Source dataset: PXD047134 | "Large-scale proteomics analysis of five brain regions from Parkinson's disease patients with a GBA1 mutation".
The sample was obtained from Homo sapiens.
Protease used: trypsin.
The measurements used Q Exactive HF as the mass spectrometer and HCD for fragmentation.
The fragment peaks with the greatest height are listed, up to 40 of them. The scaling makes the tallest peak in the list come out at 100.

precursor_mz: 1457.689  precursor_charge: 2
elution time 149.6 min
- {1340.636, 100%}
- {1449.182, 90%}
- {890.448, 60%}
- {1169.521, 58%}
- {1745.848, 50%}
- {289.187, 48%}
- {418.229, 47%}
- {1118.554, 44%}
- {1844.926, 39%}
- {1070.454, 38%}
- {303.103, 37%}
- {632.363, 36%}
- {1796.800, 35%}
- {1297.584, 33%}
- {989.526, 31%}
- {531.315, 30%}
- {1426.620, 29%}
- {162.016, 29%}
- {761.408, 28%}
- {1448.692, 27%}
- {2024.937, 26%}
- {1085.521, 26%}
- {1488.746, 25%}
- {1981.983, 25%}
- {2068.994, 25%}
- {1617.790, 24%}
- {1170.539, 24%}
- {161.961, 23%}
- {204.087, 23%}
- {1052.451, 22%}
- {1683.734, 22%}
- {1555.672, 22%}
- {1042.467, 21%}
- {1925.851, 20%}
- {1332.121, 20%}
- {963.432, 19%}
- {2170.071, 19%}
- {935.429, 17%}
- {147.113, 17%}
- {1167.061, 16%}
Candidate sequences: {"SFPSYYTSHVQEEQIEVEETIEAAK": "very high, 99%"}
Mods: none
Elemental formula: C129H192N30O47
Monoisotopic mass: 2913.3556 Da
Share of listed intensity explained: 88%
Bonds covered: 20 of 24
Protein match: Neurofilament light polypeptide (NEFL, P07196)
Position in protein: 438-462
Order not fixed by the main ion series: S1-F2, P3-Y5
Matched peaks: {"y1": 147.113, "y3": 289.187, "y4": 418.229, "y5": 531.315, "y6": 632.363, "y7": 761.408, "y8": 890.448, "b16(2+)": 963.432, "y9": 989.526, "a9": 1042.467, "b9-H2O": 1052.451, "b9": 1070.454, "y19(2+)": 1085.521, "y10": 1118.554, "y20(2+)": 1167.061, "b10": 1169.521, "b11": 1297.584, "y23-NH3(2+)": 1332.121, "y23(2+)": 1340.636, "b12": 1426.620, "p-H2O(2+)": 1448.692, "p-NH3(2+)": 1449.182, "y13": 1488.746, "b13": 1555.672, "y14": 1617.790, "b14": 1683.734, "y15": 1745.848, "b15": 1796.800, "y16": 1844.926, "b16": 1925.851, "y17": 1981.983, "b17": 2024.937, "y18": 2068.994, "y19": 2170.071}